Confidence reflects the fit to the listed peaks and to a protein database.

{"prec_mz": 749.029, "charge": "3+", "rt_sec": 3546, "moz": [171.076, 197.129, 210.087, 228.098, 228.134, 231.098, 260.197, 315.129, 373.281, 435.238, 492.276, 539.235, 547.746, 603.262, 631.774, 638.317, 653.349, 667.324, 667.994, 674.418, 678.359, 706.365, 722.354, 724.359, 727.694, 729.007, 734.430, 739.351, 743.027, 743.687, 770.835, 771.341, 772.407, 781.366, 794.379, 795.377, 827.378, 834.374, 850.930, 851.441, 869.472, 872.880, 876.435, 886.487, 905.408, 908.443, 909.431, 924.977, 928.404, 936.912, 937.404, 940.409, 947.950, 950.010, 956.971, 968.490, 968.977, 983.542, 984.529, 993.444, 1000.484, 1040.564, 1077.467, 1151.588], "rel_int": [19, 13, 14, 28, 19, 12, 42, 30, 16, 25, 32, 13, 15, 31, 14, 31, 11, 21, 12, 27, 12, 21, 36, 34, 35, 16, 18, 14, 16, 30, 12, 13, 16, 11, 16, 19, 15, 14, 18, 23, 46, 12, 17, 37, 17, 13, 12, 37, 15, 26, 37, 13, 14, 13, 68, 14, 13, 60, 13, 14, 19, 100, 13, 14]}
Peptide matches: no peptide assigned

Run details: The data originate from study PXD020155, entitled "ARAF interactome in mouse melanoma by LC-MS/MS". Source species: Mus musculus. The sample: strain: NRAS-mutated mouse melanoma cells; material: cultured melanoma cells; medium: HAM F-12 with 10% fetal bovine serum; extract: anti-ARAF immunoprecipitation, on-bead tryptic digest. Protein digestion was performed with trypsin. The instrument was Q Exactive HF-X, and the fragmentation method was HCD.